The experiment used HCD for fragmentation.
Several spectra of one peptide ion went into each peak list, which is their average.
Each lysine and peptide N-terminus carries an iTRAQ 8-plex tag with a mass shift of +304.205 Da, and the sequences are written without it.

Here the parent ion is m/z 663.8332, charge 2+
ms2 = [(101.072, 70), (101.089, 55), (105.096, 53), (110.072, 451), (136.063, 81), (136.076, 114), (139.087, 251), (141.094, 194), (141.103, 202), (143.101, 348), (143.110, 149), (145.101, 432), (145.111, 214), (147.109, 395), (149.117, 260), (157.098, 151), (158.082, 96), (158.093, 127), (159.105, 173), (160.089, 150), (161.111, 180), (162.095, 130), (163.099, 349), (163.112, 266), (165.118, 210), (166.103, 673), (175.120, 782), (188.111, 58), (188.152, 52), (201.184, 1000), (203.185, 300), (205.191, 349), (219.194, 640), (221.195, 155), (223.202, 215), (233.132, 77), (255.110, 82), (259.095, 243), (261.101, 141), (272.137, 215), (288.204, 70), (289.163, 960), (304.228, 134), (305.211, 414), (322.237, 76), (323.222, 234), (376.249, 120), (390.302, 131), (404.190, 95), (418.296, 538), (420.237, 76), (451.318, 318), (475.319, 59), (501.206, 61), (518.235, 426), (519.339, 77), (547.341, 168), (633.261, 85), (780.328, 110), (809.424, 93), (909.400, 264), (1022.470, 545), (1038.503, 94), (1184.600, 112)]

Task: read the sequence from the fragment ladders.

The neutral mass of the precursor (m/z 663.8332, 2+) is 1325.652 Da.

From a start of water plus a proton (19.018), the y ions read from the C-terminal end:
y1 175.120: +156.102 = R
y2 289.163: +114.043 = N
y3 404.190: +115.027 = D
y4 518.235: +114.045 = N
y5 633.261: +115.026 = a gap consistent with D
y6 780.328: +147.067 = F
Whole peptide (MH+) minus the last y ion: 546.33 = a gap, perhaps E + L/I, after taking off the terminal +304.21

b ions, from the N-terminus, starting at a proton (1.007):
b1 418.296: +417.289 = L/I with the terminal +304.21
b2 547.341: +129.045 = E
b4 809.424: +262.083 = a gap, perhaps D + F, or M + M
b6 1038.503: +229.079 = a gap, perhaps D + N
Going from the last b ion to the whole peptide (MH+ minus water): 270.15 = a gap, perhaps N + R

The steps fix LEF[115.026]NDNR, where a mass stands for residues that they leave open. L is written for L/I.

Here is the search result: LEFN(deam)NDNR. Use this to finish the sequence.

115.026 = N(deam) (calculated 115.027)
Peptide mass: 1325.652 Da (calculated).

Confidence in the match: near certain, 99%
Peak identities: 289.163 (y2) | 175.120 (y1) | 418.296 (b1) | 518.235 (y4) | 305.211 (cleaved tag) | 272.137 (y2-NH3) | 547.341 (b2) | 390.302 (a1) | 158.093 (y1-NH3) | 780.328 (y6) | 404.190 (y3) | 1038.503 (b6) | 809.424 (b4) | 633.261 (y5) | 519.339 (a2) | 501.206 (y4-NH3)